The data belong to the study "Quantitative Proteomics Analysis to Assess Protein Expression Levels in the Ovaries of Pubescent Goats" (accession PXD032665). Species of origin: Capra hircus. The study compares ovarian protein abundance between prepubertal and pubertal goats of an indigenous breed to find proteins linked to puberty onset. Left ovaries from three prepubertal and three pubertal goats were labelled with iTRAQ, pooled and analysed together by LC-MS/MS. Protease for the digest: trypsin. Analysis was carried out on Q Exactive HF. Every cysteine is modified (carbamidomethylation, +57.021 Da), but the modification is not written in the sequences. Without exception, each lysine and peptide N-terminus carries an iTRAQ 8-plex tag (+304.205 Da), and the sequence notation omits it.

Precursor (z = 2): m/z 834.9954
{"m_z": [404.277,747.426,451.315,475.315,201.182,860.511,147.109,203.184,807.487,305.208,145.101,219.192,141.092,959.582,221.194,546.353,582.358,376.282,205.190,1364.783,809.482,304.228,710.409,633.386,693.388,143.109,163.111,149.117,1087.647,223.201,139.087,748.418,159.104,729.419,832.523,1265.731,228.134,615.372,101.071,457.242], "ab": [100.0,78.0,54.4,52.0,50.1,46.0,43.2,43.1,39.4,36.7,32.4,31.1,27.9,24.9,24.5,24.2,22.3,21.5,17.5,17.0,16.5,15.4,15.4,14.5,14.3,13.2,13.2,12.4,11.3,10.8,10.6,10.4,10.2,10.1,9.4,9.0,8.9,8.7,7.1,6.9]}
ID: VAASNIVQMK
Confidence: almost certain
Runners-up: none found
PTMs: only the fixed ones
Elemental formula: C59[13C]14H129N19[15N]2O20S
Bonds covered: 9 of 9
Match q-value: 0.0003
Protein: Proteasome subunit beta (PSMB2, A0A8C2PGZ4)
Neutral mass: 1667.976 Da
Order taken from the database: none
Fragment assignments:
451.315	y1
582.358	y2
710.409	y3
809.482	y4
1265.731	y9
404.277	b1
475.315	b2
546.353	b3
633.386	b4
747.426	b5
860.511	b6
959.582	b7
1087.647	b8
693.388	y3-NH3
615.372	b4-H2O
729.419	b5-H2O
376.282	a1
228.134	NI internal
101.071	imm. Q